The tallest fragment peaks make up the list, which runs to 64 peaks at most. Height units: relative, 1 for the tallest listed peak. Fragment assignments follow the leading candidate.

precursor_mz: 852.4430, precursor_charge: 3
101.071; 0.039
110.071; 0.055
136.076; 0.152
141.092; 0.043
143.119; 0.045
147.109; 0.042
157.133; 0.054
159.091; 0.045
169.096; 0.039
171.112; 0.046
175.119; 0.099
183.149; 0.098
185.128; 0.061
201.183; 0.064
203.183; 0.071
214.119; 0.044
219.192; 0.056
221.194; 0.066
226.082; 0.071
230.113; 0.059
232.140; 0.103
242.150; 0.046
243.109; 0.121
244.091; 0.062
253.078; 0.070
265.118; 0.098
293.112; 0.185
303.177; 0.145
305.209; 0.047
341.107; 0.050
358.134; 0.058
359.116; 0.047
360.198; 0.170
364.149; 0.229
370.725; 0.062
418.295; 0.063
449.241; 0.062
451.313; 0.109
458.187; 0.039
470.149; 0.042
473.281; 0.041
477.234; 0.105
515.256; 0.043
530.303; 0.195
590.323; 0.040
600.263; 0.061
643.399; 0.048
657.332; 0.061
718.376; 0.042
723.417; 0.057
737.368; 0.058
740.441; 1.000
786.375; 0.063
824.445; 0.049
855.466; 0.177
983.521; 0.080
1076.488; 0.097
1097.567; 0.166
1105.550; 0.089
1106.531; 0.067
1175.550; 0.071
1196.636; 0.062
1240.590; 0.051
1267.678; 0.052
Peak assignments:
| m/z | ion |
|---|---|
| 740.441 | y7 |
| 364.149 | b3 |
| 530.303 | y5 |
| 293.112 | b2 |
| 855.466 | y8 |
| 360.198 | y3 |
| 1097.567 | y10 |
| 136.076 | immonium Y |
| 243.109 | int(QN) |
| 477.234 | b4 |
| 232.140 | y2 |
| 175.119 | y1 |
| 265.118 | a2 |
| 1076.488 | b9 |
| 983.521 | y9 |
| 1175.550 | b10 |
| 226.082 | int(NE-H2O) |
| 370.725 | y7 2+ |
| 449.241 | a4 |
| 244.091 | int(NE) |
| 1196.636 | y11 |
| 185.128 | int(AI) |
| 358.134 | int(NQD) |
| 723.417 | y7-NH3 |
| 157.133 | int(AI-CO) |
| 1267.678 | y12 |
| 242.150 | int(LQ) |
| 171.112 | int(AV) |
| 143.119 | int(AV-CO) |
| 214.119 | int(VN) |
| 718.376 | b6 |
| 473.281 | y4 |
| 590.323 | b5 |
| 458.187 | int(NEDV) |
| 101.071 | immonium Q |
Best match: YEAILQNEDVIAVNQDPLGIQGR, probability 0.99
Calculated mass: 2554.3027 Da
Precursor error: +1.7 ppm
Bond coverage: 18 of 22
Taxon: Penaeus vannamei

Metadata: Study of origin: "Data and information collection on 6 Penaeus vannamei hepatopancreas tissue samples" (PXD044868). Sample from Penaeus vannamei. Conditions of this sample: material: hepatopancreas; treatment: white spot syndrome virus infection; time: 12 h post infection. The protease used was trypsin. Spectra from Q Exactive HF.